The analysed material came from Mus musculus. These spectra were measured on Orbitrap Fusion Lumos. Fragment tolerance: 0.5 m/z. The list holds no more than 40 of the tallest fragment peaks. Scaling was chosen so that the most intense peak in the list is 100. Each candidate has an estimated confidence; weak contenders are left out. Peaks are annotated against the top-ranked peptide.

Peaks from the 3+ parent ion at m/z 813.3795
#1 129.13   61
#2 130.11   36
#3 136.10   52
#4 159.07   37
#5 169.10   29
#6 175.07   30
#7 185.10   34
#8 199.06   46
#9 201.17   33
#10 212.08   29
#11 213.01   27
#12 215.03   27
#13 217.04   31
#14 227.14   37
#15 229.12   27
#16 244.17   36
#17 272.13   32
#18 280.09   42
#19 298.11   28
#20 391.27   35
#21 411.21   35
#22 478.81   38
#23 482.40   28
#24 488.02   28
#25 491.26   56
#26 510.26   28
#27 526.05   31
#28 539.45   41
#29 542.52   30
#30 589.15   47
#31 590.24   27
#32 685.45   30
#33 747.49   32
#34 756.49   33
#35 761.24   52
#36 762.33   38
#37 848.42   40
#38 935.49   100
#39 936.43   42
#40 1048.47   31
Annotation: nothing assigned
Candidate sequences: unidentified
Measured neutral mass: 2437.117 Da